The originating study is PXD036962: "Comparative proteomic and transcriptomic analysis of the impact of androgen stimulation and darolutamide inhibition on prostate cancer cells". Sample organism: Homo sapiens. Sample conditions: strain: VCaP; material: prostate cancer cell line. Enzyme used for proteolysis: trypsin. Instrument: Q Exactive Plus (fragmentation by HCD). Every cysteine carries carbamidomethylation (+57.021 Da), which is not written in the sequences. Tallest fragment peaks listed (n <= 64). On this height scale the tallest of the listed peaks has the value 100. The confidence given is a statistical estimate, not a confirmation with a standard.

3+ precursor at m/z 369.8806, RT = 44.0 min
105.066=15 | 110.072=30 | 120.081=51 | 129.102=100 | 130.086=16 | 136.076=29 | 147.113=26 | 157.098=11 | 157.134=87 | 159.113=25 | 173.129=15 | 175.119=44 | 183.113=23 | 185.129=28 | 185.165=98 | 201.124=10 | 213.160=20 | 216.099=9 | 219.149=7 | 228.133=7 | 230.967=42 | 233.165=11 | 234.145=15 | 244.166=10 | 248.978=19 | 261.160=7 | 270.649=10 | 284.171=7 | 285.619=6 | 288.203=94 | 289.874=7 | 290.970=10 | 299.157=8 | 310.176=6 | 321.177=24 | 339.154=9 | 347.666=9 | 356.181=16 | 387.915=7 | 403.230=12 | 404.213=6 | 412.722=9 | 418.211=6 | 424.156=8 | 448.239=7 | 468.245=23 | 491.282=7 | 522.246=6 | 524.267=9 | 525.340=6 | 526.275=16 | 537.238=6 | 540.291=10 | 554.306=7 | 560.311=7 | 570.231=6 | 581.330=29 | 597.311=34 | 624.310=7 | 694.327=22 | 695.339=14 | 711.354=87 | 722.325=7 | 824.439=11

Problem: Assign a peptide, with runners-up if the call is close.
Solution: VLAINGHDLR
How sure: near certain

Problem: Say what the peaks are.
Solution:
mz,ion
110.07,immonium H
175.12,y1+
185.17,a2+
213.16,b2+
270.65,y4++
288.20,y2+
299.16,y5++
347.67,y6-NH3++
356.18,y6++
403.23,y3+
404.21,y7-NH3++
412.72,y7++
424.16,int(NGHD)
448.24,y8++
540.29,y4+
597.31,y5+
694.33,y6-NH3+
711.35,y6+
824.44,y7+

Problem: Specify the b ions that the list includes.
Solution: b2.

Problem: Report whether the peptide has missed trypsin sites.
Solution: Missed sites: 0.

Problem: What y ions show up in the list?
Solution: y1, y2, y3, y4, y5, y6, y7 and y8.